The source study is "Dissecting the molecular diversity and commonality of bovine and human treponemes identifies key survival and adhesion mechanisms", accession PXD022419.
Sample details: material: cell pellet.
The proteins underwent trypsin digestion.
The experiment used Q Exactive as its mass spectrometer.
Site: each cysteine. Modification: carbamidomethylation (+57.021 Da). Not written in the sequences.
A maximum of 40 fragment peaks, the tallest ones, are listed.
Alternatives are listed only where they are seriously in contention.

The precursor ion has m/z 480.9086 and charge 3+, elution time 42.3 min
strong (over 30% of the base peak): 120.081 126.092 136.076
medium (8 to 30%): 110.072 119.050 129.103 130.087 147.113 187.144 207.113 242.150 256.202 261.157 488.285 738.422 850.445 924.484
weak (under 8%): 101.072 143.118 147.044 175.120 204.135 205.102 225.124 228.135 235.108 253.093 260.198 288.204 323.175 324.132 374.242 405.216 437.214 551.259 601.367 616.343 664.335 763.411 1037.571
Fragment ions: 101.072: imm Q | 120.081: imm F | 129.103: y1-H2O | 130.087: y1-NH3 | 147.113: y1 | 207.113: a2 | 235.108: b2 | 260.198: y2
What it could be: {"FSTLQDMKDDIK": "strong, 90%"}
Formula: C62H101N15O22S; Calculated mass: 1439.6966 Da; Bonds covered: 3 of 11; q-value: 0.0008; Observed mass: 1439.704 Da